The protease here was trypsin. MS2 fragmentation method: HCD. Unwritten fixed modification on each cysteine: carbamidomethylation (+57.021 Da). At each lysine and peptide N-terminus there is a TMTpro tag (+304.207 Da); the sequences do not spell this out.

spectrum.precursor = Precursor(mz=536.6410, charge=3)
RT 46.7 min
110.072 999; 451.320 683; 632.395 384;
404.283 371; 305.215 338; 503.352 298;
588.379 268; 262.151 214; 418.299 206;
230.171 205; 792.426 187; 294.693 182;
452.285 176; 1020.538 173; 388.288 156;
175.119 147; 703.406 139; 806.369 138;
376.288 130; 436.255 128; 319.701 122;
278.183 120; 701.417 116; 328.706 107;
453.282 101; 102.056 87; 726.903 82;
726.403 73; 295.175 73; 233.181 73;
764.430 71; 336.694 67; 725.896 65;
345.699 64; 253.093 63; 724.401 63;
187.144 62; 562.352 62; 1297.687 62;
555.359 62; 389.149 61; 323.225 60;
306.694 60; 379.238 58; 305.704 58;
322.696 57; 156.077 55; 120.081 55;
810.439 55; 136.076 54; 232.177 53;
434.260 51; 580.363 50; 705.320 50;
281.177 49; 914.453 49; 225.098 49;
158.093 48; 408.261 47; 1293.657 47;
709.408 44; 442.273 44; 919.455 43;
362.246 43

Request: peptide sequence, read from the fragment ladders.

The 3+ precursor ion, m/z 536.6410, has neutral mass 1606.901 Da.

Starting from water plus a proton (19.018), the y series reads from the C-terminus:
y1 451.320: +432.302 = K(+304.21)
y2 588.379: +137.059 = H
y3 703.406: +115.027 = D
From the final y ion to the whole peptide (MH+): 904.50 = a stretch that the mass alone does not identify

Stepping through the b ions from the N-terminus, beginning from a proton (1.007):
b1 404.283: +403.276 = V with the terminal +304.21
b2 503.352: +99.069 = V
b3 632.395: +129.043 = E
b4 792.426: +160.031 = C(+57.02)
b6 1020.538: +228.112 = maybe D + L/I, or E + V, or M + P; order not shown
Gap between the last b ion and the whole peptide (MH+, less water): 569.36 = maybe H + K(+304.21); order not shown

From b 792.426, y 703.406 and the neutral mass: 113.08 = L/I

Peptide: VVECIDHK | calculated mass: 1606.900 Da. Note that the steps do not separate L from I.

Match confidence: confident
Peak annotations: imm E = 102.056, imm H = 110.072, internal DH-CO = 225.098, internal DH = 253.093, y2++ = 294.693, cleaved tag = 305.215, a1 = 376.288, internal VEC = 389.149, b1 = 404.283, y1 = 451.320, b2 = 503.352, y2 = 588.379, b3 = 632.395, y3 = 703.406, a4 = 764.430, b4 = 792.426, b6 = 1020.538